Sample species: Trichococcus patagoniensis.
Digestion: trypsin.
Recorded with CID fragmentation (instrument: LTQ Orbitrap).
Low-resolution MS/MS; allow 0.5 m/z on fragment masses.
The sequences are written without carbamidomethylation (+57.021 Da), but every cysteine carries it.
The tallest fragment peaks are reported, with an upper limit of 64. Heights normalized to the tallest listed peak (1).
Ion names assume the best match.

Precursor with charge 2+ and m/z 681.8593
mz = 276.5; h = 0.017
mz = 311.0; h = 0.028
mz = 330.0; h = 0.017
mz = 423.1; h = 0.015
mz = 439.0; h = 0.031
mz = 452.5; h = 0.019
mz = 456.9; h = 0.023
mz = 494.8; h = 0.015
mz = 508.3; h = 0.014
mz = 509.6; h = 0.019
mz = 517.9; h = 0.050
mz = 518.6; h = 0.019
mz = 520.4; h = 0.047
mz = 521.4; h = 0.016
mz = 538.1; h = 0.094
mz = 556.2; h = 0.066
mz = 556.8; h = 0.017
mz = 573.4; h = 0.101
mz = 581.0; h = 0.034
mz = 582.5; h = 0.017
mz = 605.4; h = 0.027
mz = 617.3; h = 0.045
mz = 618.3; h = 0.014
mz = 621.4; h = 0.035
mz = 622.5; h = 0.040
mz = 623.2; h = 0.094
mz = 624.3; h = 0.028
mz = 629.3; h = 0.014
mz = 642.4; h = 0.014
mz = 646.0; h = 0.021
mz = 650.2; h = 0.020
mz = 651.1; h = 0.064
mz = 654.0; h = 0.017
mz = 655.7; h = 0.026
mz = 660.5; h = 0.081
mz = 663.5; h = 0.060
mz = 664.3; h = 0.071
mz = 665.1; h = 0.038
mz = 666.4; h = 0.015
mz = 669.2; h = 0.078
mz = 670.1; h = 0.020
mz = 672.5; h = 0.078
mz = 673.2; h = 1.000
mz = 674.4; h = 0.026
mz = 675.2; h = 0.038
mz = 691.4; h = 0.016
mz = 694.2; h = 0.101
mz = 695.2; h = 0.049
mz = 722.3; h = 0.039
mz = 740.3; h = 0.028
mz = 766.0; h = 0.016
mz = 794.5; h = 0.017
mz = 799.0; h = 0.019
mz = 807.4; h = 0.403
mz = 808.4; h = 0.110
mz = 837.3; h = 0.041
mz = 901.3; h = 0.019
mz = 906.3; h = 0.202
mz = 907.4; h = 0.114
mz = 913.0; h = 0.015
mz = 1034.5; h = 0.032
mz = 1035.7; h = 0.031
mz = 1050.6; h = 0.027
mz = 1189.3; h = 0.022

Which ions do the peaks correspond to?
ion	m/z
y5	623.2
y6	694.2
y7	807.4
y8	906.3
y9	1034.5
y9^2	517.9
y11^2	617.3
b5	556.2
b6	669.2
b7	740.3
b3-18	311.0
b4-18	439.0
b5-18	538.1
b7-18	722.3
precursor-18^2	673.2
y5+i	624.3
b6+i	670.1
y6+i	695.2
y7+i	808.4
y8+i	907.4

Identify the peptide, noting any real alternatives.
EAQKVLASEMTR 99%

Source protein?
Tyrosine--tRNA ligase (tyrS, A0A2T5IPC6), residues 293 to 304.